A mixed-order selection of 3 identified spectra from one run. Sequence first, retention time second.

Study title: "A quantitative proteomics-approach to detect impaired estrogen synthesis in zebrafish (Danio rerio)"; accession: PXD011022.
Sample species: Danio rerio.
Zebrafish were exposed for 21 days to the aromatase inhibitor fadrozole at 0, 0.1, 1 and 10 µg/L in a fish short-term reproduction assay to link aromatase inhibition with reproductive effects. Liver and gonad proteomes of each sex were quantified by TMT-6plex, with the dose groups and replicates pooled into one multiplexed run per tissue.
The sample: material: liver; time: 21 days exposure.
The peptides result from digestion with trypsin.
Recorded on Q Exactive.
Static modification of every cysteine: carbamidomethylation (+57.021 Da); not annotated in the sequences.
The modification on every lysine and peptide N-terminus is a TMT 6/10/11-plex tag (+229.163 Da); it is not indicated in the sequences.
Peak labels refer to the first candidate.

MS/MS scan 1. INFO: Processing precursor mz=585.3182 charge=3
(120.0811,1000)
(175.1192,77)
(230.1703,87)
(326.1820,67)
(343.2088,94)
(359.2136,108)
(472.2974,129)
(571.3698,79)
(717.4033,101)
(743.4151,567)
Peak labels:
175.1192	y1
343.2088	y3
717.4033	y6
359.2136	b1
472.2974	b2
571.3698	b3
743.4151	b5
326.1820	y3-NH3
120.0811	imm F
230.1703	intact tag
Leading candidate: EIVGDFFFNLPAR 99%
tR = 110.5 min

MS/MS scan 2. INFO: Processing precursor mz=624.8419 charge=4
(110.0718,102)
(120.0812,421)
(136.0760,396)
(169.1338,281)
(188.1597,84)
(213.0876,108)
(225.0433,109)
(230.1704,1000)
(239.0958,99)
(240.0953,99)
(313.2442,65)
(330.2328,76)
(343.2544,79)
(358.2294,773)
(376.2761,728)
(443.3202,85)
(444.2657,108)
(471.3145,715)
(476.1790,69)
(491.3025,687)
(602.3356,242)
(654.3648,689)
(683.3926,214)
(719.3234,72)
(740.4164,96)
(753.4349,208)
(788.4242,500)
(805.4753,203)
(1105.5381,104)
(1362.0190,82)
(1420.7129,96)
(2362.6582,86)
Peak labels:
376.2761	y1
491.3025	y2
654.3648	y3
753.4349	y4
358.2294	b1
471.3145	b2
683.3926	b4
740.4164	b5
788.4242	b10++
330.2328	a1
443.3202	a2
213.0876	PD internal
602.3356	KED internal
120.0812	imm F
136.0760	imm Y
230.1704	intact tag
Leading candidate: QLPDGSFKEDAPVYDK 99%
tR = 38.4 min

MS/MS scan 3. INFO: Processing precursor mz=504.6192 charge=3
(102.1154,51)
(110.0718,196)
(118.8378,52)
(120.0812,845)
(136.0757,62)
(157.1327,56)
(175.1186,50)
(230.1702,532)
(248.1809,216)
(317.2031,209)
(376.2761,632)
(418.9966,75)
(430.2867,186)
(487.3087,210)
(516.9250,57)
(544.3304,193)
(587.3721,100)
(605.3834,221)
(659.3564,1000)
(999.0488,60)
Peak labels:
376.2761	y1
605.3834	y3
317.2031	b1
430.2867	b2
544.3304	b3
659.3564	b4
487.3087	y2-NH3
587.3721	y3-H2O
120.0812	imm F
230.1702	intact tag
Leading candidate: SLNDFTTQK 99%
tR = 29.2 min